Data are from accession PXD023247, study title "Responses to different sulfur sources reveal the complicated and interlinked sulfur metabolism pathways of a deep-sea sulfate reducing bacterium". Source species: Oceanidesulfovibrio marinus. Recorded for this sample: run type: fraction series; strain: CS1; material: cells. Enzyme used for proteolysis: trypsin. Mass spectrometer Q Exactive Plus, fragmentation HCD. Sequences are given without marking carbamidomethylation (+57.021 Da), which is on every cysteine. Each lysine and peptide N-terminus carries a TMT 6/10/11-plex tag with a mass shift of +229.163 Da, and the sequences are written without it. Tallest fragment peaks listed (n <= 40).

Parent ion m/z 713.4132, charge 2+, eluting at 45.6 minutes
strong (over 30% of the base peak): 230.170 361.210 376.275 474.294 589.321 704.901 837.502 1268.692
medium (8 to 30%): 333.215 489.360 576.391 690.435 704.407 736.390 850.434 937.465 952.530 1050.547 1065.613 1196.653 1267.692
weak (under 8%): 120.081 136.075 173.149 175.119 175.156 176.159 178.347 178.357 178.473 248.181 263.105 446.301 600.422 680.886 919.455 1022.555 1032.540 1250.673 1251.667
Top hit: MLDFNSIK
Match confidence: 0.99
PTMs: only the fixed ones
Chemical formula: C59[13C]8H110N12[15N]2O17S
Precursor mass error: +1.1 ppm
Cleavages seen: 7 of 7
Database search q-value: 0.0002
Order not fixed by the main ion series: none
Ions assigned:
230.17: intact tag
589.32: b3
376.28: y1
837.50: y5
361.21: b1
704.90: precursor-NH3 2+
474.29: b2
1065.61: y7
952.53: y6
333.22: a1
576.39: y3
690.44: y4
704.41: precursor-H2O 2+
489.36: y2
937.47: b6
850.43: b5
736.39: b4
1050.55: b7
120.08: imm. F
1032.54: b7-H2O
446.30: a2
1022.56: a7
919.46: b6-H2O